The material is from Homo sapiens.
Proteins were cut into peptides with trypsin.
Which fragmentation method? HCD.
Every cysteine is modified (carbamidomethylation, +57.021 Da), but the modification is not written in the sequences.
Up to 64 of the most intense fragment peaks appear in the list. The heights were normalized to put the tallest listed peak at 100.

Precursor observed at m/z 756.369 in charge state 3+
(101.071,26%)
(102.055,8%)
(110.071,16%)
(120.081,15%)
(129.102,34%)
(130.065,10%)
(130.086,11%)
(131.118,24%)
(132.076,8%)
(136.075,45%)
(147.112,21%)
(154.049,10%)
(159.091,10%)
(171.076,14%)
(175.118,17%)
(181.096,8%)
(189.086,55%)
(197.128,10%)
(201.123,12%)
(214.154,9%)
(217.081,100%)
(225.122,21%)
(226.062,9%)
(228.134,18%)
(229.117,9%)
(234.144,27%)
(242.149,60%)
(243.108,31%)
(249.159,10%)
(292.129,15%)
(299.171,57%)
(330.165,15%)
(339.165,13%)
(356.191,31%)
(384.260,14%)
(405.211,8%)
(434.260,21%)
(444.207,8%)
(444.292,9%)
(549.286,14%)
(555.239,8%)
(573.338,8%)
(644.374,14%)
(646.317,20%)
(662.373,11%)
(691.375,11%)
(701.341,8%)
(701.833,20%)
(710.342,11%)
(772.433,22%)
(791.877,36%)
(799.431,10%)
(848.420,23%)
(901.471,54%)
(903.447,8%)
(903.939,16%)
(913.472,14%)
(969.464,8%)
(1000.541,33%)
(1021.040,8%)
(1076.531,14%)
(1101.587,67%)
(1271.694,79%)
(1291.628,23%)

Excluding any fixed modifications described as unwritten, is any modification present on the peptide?
No reportable modification.

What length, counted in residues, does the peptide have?
Residues: 19.

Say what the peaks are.
y1 +K	147.112
y2 +S	234.144
y4 +SL	434.260
y5 +D	549.286
y6 +L	662.373
y7 +H	799.431
y8 +N	913.472
y9 +Y	1076.531
y11 +SQ	1291.628
y11++	646.317
y12++ +Q	710.342
y13++ +Y	791.877
y16++ +NQL	969.464
b2 +SE	217.081
b3 +L	330.165
b4 +N	444.207
b7 +QLY	848.420
y1-H2O	129.102
y1-NH3	130.086
y12-H2O++	701.341
y12-NH3++	701.833
y15-H2O++	903.447
y15-NH3++	903.939
b5-NH3	555.239
a2	189.086
int SL	201.123
int QL-CO	214.154
int LN	228.134
int LD	229.117
int QL	242.149
int NQ	243.108
int YQ	292.129
int LNQ	356.191
int QLY	405.211
immonium Q	101.071
immonium E	102.055
immonium H	110.071
immonium Y	136.075

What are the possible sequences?
SELNQLYQSQYNHLDSLSK, 99%

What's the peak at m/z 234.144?
That peak, m/z 234.144, is y2: the last 2 residues (SK), charge 1+.

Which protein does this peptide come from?
Sperm-associated antigen 17 (SPAG17, Q6Q759), residues 1914 to 1932.

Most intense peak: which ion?
The ion b2 accounts for m/z 217.081: the first 2 residues (SE), charge 1+.